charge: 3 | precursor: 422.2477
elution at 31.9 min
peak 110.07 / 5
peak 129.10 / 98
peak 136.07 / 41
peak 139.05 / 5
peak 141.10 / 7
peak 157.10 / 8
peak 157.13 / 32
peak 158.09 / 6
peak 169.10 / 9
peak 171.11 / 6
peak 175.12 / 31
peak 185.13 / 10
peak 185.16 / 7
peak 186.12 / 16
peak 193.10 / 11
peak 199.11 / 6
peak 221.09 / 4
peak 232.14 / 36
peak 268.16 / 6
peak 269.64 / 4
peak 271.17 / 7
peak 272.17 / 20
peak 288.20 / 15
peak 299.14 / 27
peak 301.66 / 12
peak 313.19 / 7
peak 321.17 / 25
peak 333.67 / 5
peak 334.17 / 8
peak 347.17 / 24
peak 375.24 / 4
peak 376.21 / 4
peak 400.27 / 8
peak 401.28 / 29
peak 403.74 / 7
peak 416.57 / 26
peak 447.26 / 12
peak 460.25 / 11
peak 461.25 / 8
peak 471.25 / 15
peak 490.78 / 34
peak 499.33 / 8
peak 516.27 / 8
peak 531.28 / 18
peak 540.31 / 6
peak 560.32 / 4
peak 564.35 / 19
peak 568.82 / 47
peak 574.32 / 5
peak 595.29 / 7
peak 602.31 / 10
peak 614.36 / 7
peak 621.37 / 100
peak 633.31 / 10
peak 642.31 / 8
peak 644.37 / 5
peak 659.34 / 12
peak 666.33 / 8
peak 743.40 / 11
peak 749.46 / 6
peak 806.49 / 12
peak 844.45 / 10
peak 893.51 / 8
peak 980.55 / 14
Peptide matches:
#1 KGVSSGKGYILR	99%
Modifications: none; Chemical formula: C56H97N17O16; Monoisotopic mass: 1263.7299 Da; Error: -6.8 ppm; Explained intensity: 60%; Bonds covered: 11 of 11; Observed mass: 1263.721 Da
Assigned peaks: y5 621.37 | internal-GV-CO 129.10 | y11++ 568.82 | imm Y 136.07 | y9++ 490.78 | y1 175.12 | y3 401.28 | parent-NH3+++ 416.57 | y4 564.35 | b2 186.12 | y2 288.20 | y9 980.55 | y8++ 447.26 | y7 806.49 | internal-GY-CO 193.10 | b2-NH3 169.10 | internal-GV 157.10 | b6 516.27 | internal-GYI 334.17 | y8 893.51 | y2-NH3 271.17 | y7++ 403.74 | y6 749.46 | b3-NH3 268.16 | y1-NH3 158.09 | y10++ 540.31 | b7 644.37 | y6++ 375.24 | internal-GY 221.09

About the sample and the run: Taxonomy: Homo sapiens. Enzymatic digestion was performed using trypsin. Acquired with HCD fragmentation.